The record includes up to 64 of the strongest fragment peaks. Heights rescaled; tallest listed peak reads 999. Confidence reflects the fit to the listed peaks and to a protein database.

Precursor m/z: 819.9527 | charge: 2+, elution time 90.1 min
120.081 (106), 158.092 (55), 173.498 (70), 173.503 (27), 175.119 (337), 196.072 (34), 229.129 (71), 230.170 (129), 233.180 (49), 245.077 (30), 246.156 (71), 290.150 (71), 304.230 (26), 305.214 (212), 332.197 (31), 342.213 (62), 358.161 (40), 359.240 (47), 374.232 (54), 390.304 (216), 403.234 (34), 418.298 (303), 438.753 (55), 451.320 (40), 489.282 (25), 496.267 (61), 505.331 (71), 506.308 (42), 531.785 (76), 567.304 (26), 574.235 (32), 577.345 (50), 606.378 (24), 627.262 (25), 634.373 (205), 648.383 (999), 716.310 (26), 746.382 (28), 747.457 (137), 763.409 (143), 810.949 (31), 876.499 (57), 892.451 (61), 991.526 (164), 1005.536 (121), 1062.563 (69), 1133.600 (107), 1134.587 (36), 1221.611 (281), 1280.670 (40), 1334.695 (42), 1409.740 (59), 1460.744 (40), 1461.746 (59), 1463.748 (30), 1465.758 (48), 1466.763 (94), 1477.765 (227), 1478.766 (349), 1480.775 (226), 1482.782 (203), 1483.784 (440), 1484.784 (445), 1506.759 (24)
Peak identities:
y1: 175.119
y2: 246.156
y3: 359.240
y4: 506.308
y5: 577.345
y6: 648.383
y7: 763.409
y8: 892.451
y9: 1005.536
y10: 1134.587
y11: 1221.611
b1: 418.298
b2: 505.331
b3: 634.373
b4: 747.457
b5: 876.499
b6: 991.526
b7: 1062.563
b8: 1133.600
b9: 1280.670
y1-NH3: 158.092
y2-NH3: 229.129
y3-NH3: 342.213
y4-NH3: 489.282
y7-NH3: 746.382
a1: 390.304
a3: 606.378
precursor-H2O^2: 810.949
int(ED): 245.077
int(AAF): 290.150
int(AFL): 332.197
int(IED): 358.161
int(AAFL): 403.234
F immonium: 120.081
whole tag: 305.214
ID: [TMTpro]-ISEIEDAAFLAR [near certain]
PTMs: a TMTpro tag on the N-terminus | Molecular formula: C67[13C]7H120N16[15N]2O23 | Monoisotopic mass: 1637.8949 Da | Backbone bonds with an ion: 11 of 11 | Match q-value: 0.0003 | Precursor neutral mass: 1637.891 Da

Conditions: Sample species: Rattus norvegicus. Sample details: material: whole brain. Cleaved with trypsin. Instrument = Orbitrap Fusion; fragmentation = HCD.